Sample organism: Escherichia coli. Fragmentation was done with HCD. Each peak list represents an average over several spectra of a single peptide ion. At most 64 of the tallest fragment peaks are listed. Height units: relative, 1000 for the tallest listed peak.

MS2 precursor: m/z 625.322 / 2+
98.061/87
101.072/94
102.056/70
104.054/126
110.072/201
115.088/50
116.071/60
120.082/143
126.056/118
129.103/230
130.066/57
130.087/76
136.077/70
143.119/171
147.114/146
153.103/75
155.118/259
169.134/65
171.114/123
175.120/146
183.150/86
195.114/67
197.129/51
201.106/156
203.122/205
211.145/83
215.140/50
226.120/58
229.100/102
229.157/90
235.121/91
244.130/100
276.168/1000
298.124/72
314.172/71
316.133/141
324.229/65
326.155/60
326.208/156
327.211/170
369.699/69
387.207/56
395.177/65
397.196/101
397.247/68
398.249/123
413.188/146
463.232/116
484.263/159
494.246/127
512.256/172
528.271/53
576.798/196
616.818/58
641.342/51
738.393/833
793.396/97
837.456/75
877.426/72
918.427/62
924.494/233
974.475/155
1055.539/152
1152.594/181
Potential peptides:
* PPMSVPHIDTR [99%]
Modified residues: none; Intensity explained: 58%; From protein: Malate:quinone oxidoreductase (mqo, P33940); Species: Escherichia coli
Assignments:
98.061/87 ?
101.072/94 ?
102.056/70 ?
104.054/126 immonium M
110.072/201 immonium H
115.088/50 ?
116.071/60 ?
120.082/143 ?
126.056/118 ?
129.103/230 ?
130.066/57 ?
130.087/76 ?
136.077/70 ?
143.119/171 ?
147.114/146 ?
153.103/75 ?
155.118/259 ?
169.134/65 int VP-CO
171.114/123 ?
175.120/146 y1
183.150/86 ?
195.114/67 b2
197.129/51 int VP
201.106/156 int PM-CO
203.122/205 ?
211.145/83 ?
215.140/50 ?
226.120/58 ?
229.100/102 int PM
229.157/90 ?
235.121/91 int PH
244.130/100 ?
276.168/1000 y2
298.124/72 int PMS-H2O
314.172/71 ?
316.133/141 int PMS
324.229/65 ?
326.155/60 b3
326.208/156 ?
327.211/170 ?
369.699/69 y6++
387.207/56 ?
395.177/65 b4-H2O
397.196/101 ?
397.247/68 ?
398.249/123 ?
413.188/146 b4
463.232/116 int PHID
484.263/159 a5
494.246/127 b5-H2O
512.256/172 b5
528.271/53 y9++
576.798/196 y10++
616.818/58 ?
641.342/51 y5
738.393/833 y6
793.396/97 ?
837.456/75 y7
877.426/72 ?
918.427/62 ?
924.494/233 y8
974.475/155 b9
1055.539/152 y9
1152.594/181 y10